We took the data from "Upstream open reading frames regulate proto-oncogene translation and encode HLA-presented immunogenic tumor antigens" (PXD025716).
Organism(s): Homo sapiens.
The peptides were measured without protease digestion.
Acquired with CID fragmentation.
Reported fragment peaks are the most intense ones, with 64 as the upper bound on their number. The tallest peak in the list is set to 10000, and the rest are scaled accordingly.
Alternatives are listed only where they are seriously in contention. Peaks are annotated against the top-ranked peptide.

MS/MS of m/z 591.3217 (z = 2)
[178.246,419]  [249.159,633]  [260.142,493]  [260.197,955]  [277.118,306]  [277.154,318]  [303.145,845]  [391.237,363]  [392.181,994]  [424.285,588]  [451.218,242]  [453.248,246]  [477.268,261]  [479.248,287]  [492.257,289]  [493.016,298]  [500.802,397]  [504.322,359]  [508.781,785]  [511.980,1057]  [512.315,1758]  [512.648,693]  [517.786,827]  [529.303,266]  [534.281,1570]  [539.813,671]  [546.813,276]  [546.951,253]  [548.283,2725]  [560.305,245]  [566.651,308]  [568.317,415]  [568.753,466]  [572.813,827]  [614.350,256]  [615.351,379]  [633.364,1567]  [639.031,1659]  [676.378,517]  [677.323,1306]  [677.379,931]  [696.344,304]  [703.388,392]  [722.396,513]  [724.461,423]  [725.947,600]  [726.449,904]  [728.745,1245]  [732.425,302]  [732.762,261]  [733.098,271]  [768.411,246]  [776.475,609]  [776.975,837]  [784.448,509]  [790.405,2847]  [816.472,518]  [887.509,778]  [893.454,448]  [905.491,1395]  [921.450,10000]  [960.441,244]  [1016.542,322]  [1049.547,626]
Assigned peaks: 905.491 (y7), 392.181 (b3), 677.379 (y5), 303.145 (y2), 508.781 (b8++), 249.159 (a2), 277.154 (b2), 453.248 (y7++)
Candidate: LYDIVFKHF
Certainty: probable
PTMs: none; Precursor error: +0.6 ppm; Share of listed intensity explained: 12%; Bonds covered: 5 of 8; Source protein: Nuclear autoantigen Sp-100 (SP100, P23497)
Likely also present: RYLDELMKL, charge 2, m/z 590.82; its peaks: 260.197 (y2), 391.237 (y3), 504.322 (y4), 548.283 (b4), 633.364 (y5), 677.323 (b5), 790.405 (b6), 921.450 (b7), 1049.547 (b8)